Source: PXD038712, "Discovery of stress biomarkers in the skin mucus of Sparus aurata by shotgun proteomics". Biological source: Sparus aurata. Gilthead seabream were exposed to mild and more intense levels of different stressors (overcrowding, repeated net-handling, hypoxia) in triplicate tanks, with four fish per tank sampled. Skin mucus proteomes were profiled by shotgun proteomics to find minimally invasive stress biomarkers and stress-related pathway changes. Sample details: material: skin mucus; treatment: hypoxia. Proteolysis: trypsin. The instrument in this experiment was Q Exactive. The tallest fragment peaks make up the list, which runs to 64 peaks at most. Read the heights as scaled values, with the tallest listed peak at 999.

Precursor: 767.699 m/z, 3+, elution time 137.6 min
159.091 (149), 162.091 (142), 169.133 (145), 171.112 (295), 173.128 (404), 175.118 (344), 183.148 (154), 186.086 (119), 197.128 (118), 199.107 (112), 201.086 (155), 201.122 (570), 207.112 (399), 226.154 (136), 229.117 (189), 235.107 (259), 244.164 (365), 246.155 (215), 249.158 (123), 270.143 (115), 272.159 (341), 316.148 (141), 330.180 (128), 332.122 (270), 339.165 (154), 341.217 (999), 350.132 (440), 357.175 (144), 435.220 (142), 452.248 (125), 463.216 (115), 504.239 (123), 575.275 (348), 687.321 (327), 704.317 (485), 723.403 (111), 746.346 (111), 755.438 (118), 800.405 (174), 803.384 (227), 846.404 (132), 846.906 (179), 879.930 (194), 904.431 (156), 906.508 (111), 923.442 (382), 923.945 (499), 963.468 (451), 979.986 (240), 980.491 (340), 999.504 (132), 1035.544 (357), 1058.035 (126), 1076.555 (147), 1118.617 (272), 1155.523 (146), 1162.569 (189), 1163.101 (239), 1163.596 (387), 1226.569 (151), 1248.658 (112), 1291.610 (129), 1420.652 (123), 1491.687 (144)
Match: FSDLFSLAEEYEDSQAKPPK
Estimated confidence: confident
Next best: none in contention
Calculated monoisotopic mass: 2300.0849 Da
Source protein: Integrator complex subunit 3 (INTS3, A0A671TWV9)
Position in protein: 966-985
Precursor neutral mass: 2300.075 Da
Assigned peaks: y(2) (244.164), y(3) (341.217), y(3)^2 (171.112), y(7) (755.438), y(9) (999.504), y(10) (1162.569), y(11) (1291.610), y(12) (1420.652), y(13) (1491.687), y(13)^2 (746.346), y(15)^2 (846.404), b(2) (235.107), b(3) (350.132), b(4) (463.216), y(2)-18 (226.154), b(3)-18 (332.122), a(2) (207.112), a(4) (435.220), int(SDL) (316.148), y(15)^2 isotope (846.906)
Likely interfering peptide: GLTPTGTLPLGVLSGGRPSLESATVEAEEAR (4+), giving y(1) (175.118), y(2) (246.155), b(3) (272.159), y(4) (504.239), y(5) (575.275), y(6) (704.317), y(7) (803.384), y(8) (904.431)